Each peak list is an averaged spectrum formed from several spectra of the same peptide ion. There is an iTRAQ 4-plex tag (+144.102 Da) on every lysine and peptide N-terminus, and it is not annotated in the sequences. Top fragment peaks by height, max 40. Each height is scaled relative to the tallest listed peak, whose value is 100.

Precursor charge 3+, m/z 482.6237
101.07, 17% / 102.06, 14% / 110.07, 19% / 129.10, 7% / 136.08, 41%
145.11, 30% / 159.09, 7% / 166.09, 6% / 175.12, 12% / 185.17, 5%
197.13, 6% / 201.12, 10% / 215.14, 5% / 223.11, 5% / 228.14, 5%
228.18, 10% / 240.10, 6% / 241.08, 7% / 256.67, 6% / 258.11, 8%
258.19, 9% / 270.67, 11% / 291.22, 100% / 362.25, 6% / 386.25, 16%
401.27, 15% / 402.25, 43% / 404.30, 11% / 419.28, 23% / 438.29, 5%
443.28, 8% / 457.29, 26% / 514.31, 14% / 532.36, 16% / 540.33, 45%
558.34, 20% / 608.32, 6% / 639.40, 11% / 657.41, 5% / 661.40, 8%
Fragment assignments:
291.22: y1+
419.28: y2+
532.36: y3+
661.40: y4+
258.19: b1+
386.25: b2+
457.29: b3+
558.34: b4+
657.41: b5+
401.27: y2-H2O+
402.25: y2-NH3+
540.33: b4-H2O+
639.40: b5-H2O+
201.12: int. TV
228.14: int. VQ
240.10: int. QE-H2O
258.11: int. QE
101.07: imm Q
102.06: imm E
145.11: intact tag
Putative peptide: LQATVQELQK (99%)
PTMs: only the fixed ones
Intensity explained: 68%
Bonds covered: 9 of 9
Residues the ladder does not order: none

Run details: The sample under study is from Plasmodium falciparum. Fragmentation type: HCD.